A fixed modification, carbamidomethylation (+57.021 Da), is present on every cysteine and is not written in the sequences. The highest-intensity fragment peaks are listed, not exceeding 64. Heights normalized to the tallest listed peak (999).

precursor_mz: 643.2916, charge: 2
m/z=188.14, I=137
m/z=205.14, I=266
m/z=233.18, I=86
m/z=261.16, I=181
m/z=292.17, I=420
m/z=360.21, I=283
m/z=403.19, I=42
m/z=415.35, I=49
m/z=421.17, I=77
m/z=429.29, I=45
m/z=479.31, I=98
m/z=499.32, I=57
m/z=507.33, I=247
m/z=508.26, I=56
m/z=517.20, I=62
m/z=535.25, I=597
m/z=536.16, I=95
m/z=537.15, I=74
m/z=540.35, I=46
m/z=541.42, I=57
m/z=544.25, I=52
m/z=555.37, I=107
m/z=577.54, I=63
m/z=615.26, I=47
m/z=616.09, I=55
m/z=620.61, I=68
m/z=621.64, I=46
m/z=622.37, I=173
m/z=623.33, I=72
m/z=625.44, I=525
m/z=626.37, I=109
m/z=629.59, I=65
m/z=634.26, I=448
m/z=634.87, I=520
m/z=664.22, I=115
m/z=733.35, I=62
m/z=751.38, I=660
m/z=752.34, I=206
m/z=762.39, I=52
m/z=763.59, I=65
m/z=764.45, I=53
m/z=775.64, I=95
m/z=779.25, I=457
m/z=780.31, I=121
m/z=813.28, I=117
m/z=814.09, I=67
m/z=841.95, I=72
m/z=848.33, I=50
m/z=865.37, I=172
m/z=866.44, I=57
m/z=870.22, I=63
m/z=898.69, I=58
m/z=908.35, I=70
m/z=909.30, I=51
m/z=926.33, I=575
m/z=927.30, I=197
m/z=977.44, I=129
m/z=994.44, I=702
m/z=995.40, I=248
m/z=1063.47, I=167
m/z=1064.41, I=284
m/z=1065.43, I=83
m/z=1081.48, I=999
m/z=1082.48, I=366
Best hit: FLVFDENESW
Confidence in the match: 0.99
Other possibilities: -
Modifications: none
Molecular formula: C61H80N12O19
Precursor error: +1.8 ppm
Share of listed intensity explained: 76%
Bonds covered: 8 of 9
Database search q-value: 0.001
Labelled peaks:
m/z=188.14, I=137 = unassigned
m/z=205.14, I=266 = y1+
m/z=233.18, I=86 = a2+
m/z=261.16, I=181 = b2+
m/z=292.17, I=420 = y2+
m/z=360.21, I=283 = b3+
m/z=403.19, I=42 = y3-H2O+
m/z=415.35, I=49 = unassigned
m/z=421.17, I=77 = y3+
m/z=429.29, I=45 = unassigned
m/z=479.31, I=98 = a4+
m/z=499.32, I=57 = unassigned
m/z=507.33, I=247 = b4+
m/z=508.26, I=56 = b4+ 13C
m/z=517.20, I=62 = y4-H2O+
m/z=535.25, I=597 = y4+
m/z=536.16, I=95 = y4+ 13C
m/z=537.15, I=74 = unassigned
m/z=540.35, I=46 = unassigned
m/z=541.42, I=57 = unassigned
m/z=544.25, I=52 = unassigned
m/z=555.37, I=107 = unassigned
m/z=577.54, I=63 = unassigned
m/z=615.26, I=47 = unassigned
m/z=616.09, I=55 = unassigned
m/z=620.61, I=68 = unassigned
m/z=621.64, I=46 = unassigned
m/z=622.37, I=173 = b5+
m/z=623.33, I=72 = b5+ 13C
m/z=625.44, I=525 = unassigned
m/z=626.37, I=109 = unassigned
m/z=629.59, I=65 = unassigned
m/z=634.26, I=448 = prec-H2O++
m/z=634.87, I=520 = unassigned
m/z=664.22, I=115 = y5+
m/z=733.35, I=62 = b6-H2O+
m/z=751.38, I=660 = b6+
m/z=752.34, I=206 = b6+ 13C
m/z=762.39, I=52 = unassigned
m/z=763.59, I=65 = unassigned
m/z=764.45, I=53 = unassigned
m/z=775.64, I=95 = unassigned
m/z=779.25, I=457 = y6+
m/z=780.31, I=121 = y6+ 13C
m/z=813.28, I=117 = unassigned
m/z=814.09, I=67 = unassigned
m/z=841.95, I=72 = unassigned
m/z=848.33, I=50 = b7-NH3+
m/z=865.37, I=172 = b7+
m/z=866.44, I=57 = b7+ 13C
m/z=870.22, I=63 = unassigned
m/z=898.69, I=58 = unassigned
m/z=908.35, I=70 = y7-H2O+
m/z=909.30, I=51 = unassigned
m/z=926.33, I=575 = y7+
m/z=927.30, I=197 = y7+ 13C
m/z=977.44, I=129 = b8-NH3+
m/z=994.44, I=702 = b8+
m/z=995.40, I=248 = b8+ 13C
m/z=1063.47, I=167 = b9-H2O+
m/z=1064.41, I=284 = b9-NH3+
m/z=1065.43, I=83 = b9-NH3+ 13C
m/z=1081.48, I=999 = b9+
m/z=1082.48, I=366 = b9+ 13C

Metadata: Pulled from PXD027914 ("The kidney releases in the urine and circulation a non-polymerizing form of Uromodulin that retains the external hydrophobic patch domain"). The sample derives from Homo sapiens. Conditions of this sample: method: Orbitrap Fusion Lumos, chymotrypsin digest, CID. Protease used: chymotrypsin. Peptides were fragmented with CID. Fragment masses are of low resolution, good to about 0.5 m/z.